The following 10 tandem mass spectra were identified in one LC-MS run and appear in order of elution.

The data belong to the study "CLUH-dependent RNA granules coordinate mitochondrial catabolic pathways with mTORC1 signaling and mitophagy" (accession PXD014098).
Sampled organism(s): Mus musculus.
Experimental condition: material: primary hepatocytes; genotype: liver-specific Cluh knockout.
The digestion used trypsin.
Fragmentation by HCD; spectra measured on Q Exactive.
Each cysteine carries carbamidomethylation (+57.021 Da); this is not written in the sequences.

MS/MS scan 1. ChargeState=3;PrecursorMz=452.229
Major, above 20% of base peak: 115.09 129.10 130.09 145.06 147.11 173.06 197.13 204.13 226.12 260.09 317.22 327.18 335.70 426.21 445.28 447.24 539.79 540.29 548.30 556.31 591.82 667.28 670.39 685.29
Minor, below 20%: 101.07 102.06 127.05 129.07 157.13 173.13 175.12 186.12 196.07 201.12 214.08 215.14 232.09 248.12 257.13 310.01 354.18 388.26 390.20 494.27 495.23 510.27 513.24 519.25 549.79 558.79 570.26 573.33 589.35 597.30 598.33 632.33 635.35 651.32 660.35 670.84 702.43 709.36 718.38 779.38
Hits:
* DGSPRGDPQGALGK: 99%
Identified fragments: {"y1+ +K": 147.11, "y2+ +G": 204.13, "y3+ +L": 317.22, "y4+ +A": 388.26, "y5+ +G": 445.28, "y6+ +Q": 573.33, "y7+ +P": 670.39, "y7++": 335.70, "y11++": 548.30, "y12++ +S": 591.82, "b2+ +DG": 173.06, "b3+ +S": 260.09, "b5+ +PR": 513.24, "b5++": 257.13, "b6+ +G": 570.26, "b7+ +D": 685.29, "y1-H2O+": 129.10, "y1-NH3+": 130.09, "y2-H2O+": 186.12, "y6-NH3+": 556.31, "y7-NH3++": 327.18, "y11-NH3++": 539.79, "b5-H2O+": 495.23, "b5-H2O++": 248.12, "b7-H2O+": 667.28, "a2+": 145.06, "a3+": 232.09, "int(GA)": 129.07, "int(PQ)": 226.12, "int(PQGA)": 354.18, "int(PRGD)": 426.21, "int(PRGDPQ)": 651.32, "imm(Q)": 101.07, "y11-NH3++ M+1": 540.29}

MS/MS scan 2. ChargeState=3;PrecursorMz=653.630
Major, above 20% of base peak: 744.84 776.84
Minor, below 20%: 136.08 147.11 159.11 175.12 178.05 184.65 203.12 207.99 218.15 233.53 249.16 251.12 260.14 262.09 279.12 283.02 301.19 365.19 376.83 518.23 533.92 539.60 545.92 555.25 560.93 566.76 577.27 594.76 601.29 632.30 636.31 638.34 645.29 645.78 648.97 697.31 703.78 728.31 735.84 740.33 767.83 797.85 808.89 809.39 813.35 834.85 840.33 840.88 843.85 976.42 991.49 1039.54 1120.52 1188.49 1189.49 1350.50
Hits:
* FMKPGGENSRDYPDM(ox)AK: 99%
Identified fragments: {"y1+ +K": 147.11, "y2+ +A": 218.15, "y3+ +M(ox)": 365.19, "y5+ +PD": 577.27, "y6+ +Y": 740.33, "y13++": 728.31, "y14++ +P": 776.84, "y14+++": 518.23, "y15++ +K": 840.88, "y15+++": 560.93, "b2+ +FM": 279.12, "b14++": 797.85, "y3-CH4SO+": 301.19, "y14-CH4SO++": 744.84, "y14-H2O++": 767.83, "b6-NH3+": 601.29, "a2+": 251.12, "precursor-CH4SO+++": 632.30, "int(MK)": 260.14, "imm(Y)": 136.08}

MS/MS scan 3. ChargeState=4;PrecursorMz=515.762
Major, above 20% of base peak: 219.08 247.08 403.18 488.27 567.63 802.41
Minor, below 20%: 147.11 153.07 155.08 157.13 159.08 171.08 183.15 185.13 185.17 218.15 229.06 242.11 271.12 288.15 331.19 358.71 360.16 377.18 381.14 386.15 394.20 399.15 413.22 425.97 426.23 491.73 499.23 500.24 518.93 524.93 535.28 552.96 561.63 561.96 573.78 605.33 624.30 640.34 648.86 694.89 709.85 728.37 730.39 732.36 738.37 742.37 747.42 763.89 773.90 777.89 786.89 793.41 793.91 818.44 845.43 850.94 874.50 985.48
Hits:
* DMLPGSYPRTPEERAAAAK: 99%
Identified fragments: {"y1+ +K": 147.11, "y2+ +A": 218.15, "y7++": 358.71, "y12++": 648.86, "y13++ +Y": 730.39, "y14++ +S": 773.90, "y15++ +G": 802.41, "y15+++": 535.28, "y16++ +P": 850.94, "y16+++": 567.63, "y16++++": 425.97, "y17+++ +L": 605.33, "b2+ +DM": 247.08, "b3+ +L": 360.16, "y12-NH3++": 640.34, "y15-H2O++": 793.41, "y15-NH3++": 793.91, "b2-H2O+": 229.06, "b9-H2O++": 500.24, "a2+": 219.08, "int(PG)": 155.08, "int(PGS)": 242.11, "y16++++ M+1": 426.23}

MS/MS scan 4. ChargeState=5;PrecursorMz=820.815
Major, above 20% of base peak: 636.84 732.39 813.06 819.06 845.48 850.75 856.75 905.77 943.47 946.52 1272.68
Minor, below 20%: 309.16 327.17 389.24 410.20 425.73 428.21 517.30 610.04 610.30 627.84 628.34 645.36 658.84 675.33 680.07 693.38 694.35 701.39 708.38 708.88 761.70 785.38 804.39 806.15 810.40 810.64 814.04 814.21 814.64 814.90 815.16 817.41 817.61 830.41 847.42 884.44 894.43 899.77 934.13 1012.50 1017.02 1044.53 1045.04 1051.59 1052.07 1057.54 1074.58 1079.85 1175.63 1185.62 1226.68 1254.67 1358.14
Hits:
* EGRVISHAISEHVEDAGVHSGDATLM(ox)LPTQTISQGAIEK: 99%
Identified fragments: {"y3+ +IEK": 389.24, "y5+ +GA": 517.30, "y6+ +Q": 645.36, "y7+ +S": 732.39, "y8+ +I": 845.48, "y9+ +T": 946.52, "y10+ +Q": 1074.58, "y11+ +T": 1175.63, "y12+ +P": 1272.68, "y12++": 636.84, "y13++ +L": 693.38, "y23++": 1185.62, "b8++": 425.73, "b12++": 658.84, "b13++ +V": 708.38, "b15++ +ED": 830.41, "b17++ +AG": 894.43, "b19++ +VH": 1012.50, "b19+++": 675.33, "b22+++ +SGD": 761.70, "b23+++ +A": 785.38, "b24+++ +T": 819.06, "b25+++ +L": 856.75, "b26++ +M(ox)": 1358.14, "b26+++": 905.77, "b27+++ +L": 943.47, "y6-NH3+": 628.34, "y10-NH3+": 1057.54, "y12-H2O+": 1254.67, "y12-H2O++": 627.84, "precursor-NH3^5": 817.41, "int(PTQ-H2O)": 309.16, "int(PTQ)": 327.17, "int(PTQT)": 428.21, "b13++ M+1": 708.88, "precursor-NH3^5 M+1": 817.61}

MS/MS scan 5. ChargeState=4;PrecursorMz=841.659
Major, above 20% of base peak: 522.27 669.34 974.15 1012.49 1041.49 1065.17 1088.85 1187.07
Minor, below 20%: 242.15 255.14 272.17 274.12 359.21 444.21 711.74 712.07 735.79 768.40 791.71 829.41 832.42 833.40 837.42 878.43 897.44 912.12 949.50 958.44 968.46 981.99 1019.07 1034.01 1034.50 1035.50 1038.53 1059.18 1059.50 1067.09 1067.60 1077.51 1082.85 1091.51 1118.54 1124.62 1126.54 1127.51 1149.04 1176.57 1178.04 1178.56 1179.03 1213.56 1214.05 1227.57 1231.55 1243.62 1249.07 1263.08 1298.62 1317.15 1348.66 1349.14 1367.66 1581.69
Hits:
* VAASDWTFLHCLPRKPEEVDDEVFYSPR: 99%
Identified fragments: {"y2+ +PR": 272.17, "y3+ +S": 359.21, "y4+ +Y": 522.27, "y5+ +F": 669.34, "y6+ +V": 768.40, "y7+ +E": 897.44, "y8+ +D": 1012.49, "y9+ +D": 1127.51, "y13+": 1581.69, "y16++ +PRK": 981.99, "y17++ +L": 1038.53, "y18++ +C": 1118.54, "y19++ +H": 1187.07, "y19+++": 791.71, "y20++ +L": 1243.62, "y20+++": 829.41, "y21++ +F": 1317.15, "y21+++": 878.43, "y22++ +T": 1367.66, "y22+++": 912.12, "y23+++ +W": 974.15, "y25+++ +SD": 1041.49, "y26+++ +A": 1065.17, "y27+++ +A": 1088.85, "b3+ +VAA": 242.15, "b5+ +SD": 444.21, "b20++": 1176.57, "b22++ +DE": 1298.62, "y2-NH3+": 255.14, "y19-H2O++": 1178.04, "y19-NH3++": 1178.56, "precursor-NH3++++": 837.42, "int(CL)": 274.12}

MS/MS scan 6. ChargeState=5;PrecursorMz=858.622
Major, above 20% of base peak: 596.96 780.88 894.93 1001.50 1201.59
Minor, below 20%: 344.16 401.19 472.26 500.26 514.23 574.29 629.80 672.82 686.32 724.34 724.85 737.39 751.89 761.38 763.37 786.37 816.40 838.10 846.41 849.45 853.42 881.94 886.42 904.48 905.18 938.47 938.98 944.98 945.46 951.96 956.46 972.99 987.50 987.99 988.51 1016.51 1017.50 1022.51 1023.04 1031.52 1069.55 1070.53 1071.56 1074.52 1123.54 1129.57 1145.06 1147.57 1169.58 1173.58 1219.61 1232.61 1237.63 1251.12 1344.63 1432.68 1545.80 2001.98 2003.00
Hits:
* AFITHGGTNGIYEAIYHGVPM(ox)VGVPMLGDQPHNIAHMEAK: 90%
Identified fragments: {"y6+": 686.32, "y10+": 1147.57, "y10++": 574.29, "y13++ +GDQ": 724.34, "y14++ +L": 780.88, "y15++ +M": 846.41, "y16++ +P": 894.93, "y16+++": 596.96, "y18++ +GV": 972.99, "y19++ +V": 1022.51, "y21+++ +PM(ox)": 763.37, "b10+": 956.46, "b11+ +I": 1069.55, "b12+ +Y": 1232.61, "b14+ +EA": 1432.68, "b15+ +I": 1545.80, "b18++ +YHG": 951.96, "b19+ +V": 2001.98, "b19++": 1001.50, "b21++ +PM(ox)": 1123.54, "b23++ +VG": 1201.59, "b24++ +V": 1251.12, "y10-H2O+": 1129.57, "y11-NH3++": 629.80, "y16-NH3++": 886.42, "b13-NH3+": 1344.63, "b13-NH3++": 672.82, "int(VPM(ox))": 344.16, "int(GVPM(ox))": 401.19, "int(PM(ox)VGV)": 500.26, "int(PMLGD)": 514.23, "b19+ M+1": 2003.00}

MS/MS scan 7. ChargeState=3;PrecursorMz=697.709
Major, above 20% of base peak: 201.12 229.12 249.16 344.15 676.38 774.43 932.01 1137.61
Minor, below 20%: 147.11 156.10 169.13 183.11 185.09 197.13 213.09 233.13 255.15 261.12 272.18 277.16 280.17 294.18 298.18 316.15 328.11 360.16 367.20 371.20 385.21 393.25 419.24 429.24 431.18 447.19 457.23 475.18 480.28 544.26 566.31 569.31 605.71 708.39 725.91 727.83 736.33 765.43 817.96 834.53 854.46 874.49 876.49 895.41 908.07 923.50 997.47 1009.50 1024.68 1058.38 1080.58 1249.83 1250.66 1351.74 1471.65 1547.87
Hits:
* DIDLSPVTIGFGSIPREFK: 99%
Identified fragments: {"y1+ +K": 147.11, "y2+ +F": 294.18, "y5+ +PRE": 676.38, "y7+ +SI": 876.49, "y9+ +FG": 1080.58, "y10+ +G": 1137.61, "y10++": 569.31, "y12+ +TI": 1351.74, "y13++ +V": 725.91, "y14+ +P": 1547.87, "y14++": 774.43, "y15++ +S": 817.96, "y16++ +L": 874.49, "y17++ +D": 932.01, "b2+ +DI": 229.12, "b3+ +D": 344.15, "b4+ +L": 457.23, "b5+ +S": 544.26, "y2-NH3+": 277.16, "y14-H2O++": 765.43, "y17-NH3++": 923.50, "a2+": 201.12, "a3+": 316.15, "a4+": 429.24, "int(PV-CO)": 169.13, "int(SP)": 185.09, "int(PV)": 197.13, "int(LSP-H2O)": 280.17, "int(LSP)": 298.18, "int(SPVT)": 385.21}

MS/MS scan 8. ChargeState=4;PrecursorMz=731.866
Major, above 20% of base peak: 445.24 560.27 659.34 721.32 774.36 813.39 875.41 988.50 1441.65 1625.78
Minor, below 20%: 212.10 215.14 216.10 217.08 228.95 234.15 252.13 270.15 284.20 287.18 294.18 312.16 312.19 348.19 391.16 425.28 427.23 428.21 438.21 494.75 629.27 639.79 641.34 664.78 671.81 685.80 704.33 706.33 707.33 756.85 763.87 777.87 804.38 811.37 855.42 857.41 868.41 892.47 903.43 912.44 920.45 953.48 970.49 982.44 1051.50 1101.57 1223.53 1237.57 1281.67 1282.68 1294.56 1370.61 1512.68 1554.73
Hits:
* IAFGGEMDEATRYLAPTILTDVDPNSK: 98%
Identified fragments: {"y2+ +SK": 234.15, "y3+ +N": 348.19, "y4+ +P": 445.24, "y5+ +D": 560.27, "y6+ +V": 659.34, "y7+ +D": 774.36, "y8+ +T": 875.41, "y8++": 438.21, "y9+ +L": 988.50, "y9++": 494.75, "y10+ +I": 1101.57, "b7+": 706.33, "b12++": 639.79, "b13+ +Y": 1441.65, "b13++": 721.32, "b14+ +L": 1554.73, "b14++": 777.87, "b15+ +A": 1625.78, "b15++": 813.39, "b17++ +PT": 912.44, "y4-H2O+": 427.23, "y4-NH3+": 428.21, "y8-H2O+": 857.41, "y9-H2O+": 970.49, "y12-H2O+": 1281.67, "y12-H2O++": 641.34, "b15-H2O++": 804.38, "b17-H2O++": 903.43, "int(PN)": 212.10, "int(TI)": 215.14, "int(TD)": 217.08, "int(APT-H2O)": 252.13, "int(APT)": 270.15, "int(PTI-H2O)": 294.18, "int(VDP)": 312.16, "int(PTI)": 312.19, "int(FGGE)": 391.16, "int(PTIL)": 425.28}

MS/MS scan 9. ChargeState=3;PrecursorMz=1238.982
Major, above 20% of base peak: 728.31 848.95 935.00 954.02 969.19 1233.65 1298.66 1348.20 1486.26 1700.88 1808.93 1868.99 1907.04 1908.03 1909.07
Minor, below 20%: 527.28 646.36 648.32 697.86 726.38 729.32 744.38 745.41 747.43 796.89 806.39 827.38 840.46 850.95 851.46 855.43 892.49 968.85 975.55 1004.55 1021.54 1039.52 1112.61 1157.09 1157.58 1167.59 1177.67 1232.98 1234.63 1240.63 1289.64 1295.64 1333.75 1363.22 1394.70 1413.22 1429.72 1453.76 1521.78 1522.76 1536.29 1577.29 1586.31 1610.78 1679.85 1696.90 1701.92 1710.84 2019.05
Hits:
* ASSFYRDVLGAQVSEVVPLPEHGVSVVFVNLGNTK: 90%
Identified fragments: {"y6+": 646.36, "y7+ +V": 745.41, "y8+ +F": 892.49, "y11+ +SVV": 1177.67, "y13+ +GV": 1333.75, "y16+ +PEH": 1696.90, "y16++": 848.95, "y18+ +PL": 1907.04, "y18++": 954.02, "b7+": 827.38, "b9+ +VL": 1039.52, "b11+ +GA": 1167.59, "b12+ +Q": 1295.64, "b12++": 648.32, "b13+ +V": 1394.70, "b13++": 697.86, "b15+ +SE": 1610.78, "b16++ +V": 855.43, "b17+ +V": 1808.93, "b19+ +PL": 2019.05, "y14-NH3+": 1453.76, "y16-NH3+": 1679.85, "y16-NH3++": 840.46, "b15-H2O++": 796.89, "precursor-H2O+++": 1232.98, "y18+ M+1": 1908.03}

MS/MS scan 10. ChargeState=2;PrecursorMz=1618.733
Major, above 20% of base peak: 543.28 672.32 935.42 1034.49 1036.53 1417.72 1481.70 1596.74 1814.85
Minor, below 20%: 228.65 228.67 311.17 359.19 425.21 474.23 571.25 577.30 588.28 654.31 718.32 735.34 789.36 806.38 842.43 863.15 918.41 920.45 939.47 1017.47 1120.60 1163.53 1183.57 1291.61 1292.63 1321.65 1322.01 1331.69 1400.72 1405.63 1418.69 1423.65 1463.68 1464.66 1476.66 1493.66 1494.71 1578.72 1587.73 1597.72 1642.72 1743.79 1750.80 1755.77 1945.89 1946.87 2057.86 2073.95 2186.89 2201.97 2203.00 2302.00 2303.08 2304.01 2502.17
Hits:
* NPVNYFAEVEQMAFDPSNM(ox)PPGIEPSPDK: 99%
Identified fragments: {"y3+ +PDK": 359.19, "y5+ +PS": 543.28, "y6+ +E": 672.32, "y8+ +GI": 842.43, "y9+ +P": 939.47, "y10+ +P": 1036.53, "y11+ +M(ox)": 1183.57, "y14+ +PSN": 1481.70, "y15+ +D": 1596.74, "y16+ +F": 1743.79, "y17+ +A": 1814.85, "y18+ +M": 1945.89, "y19+ +Q": 2073.95, "y20+ +E": 2203.00, "y21+ +V": 2302.00, "b3+ +NPV": 311.17, "b4+ +N": 425.21, "b5+ +Y": 588.28, "b6+ +F": 735.34, "b7+ +A": 806.38, "b8+ +E": 935.42, "b9+ +V": 1034.49, "b10+ +E": 1163.53, "b11+ +Q": 1291.61, "b13+ +MA": 1493.66, "b15+ +FD": 1755.77, "y6-H2O+": 654.31, "y14-H2O+": 1463.68, "y14-NH3+": 1464.66, "y15-H2O+": 1578.72, "b5-NH3+": 571.25, "b6-NH3+": 718.32, "b7-NH3+": 789.36, "b8-NH3+": 918.41, "b9-NH3+": 1017.47, "b12-NH3+": 1405.63, "b13-NH3+": 1476.66, "int(PVNY)": 474.23}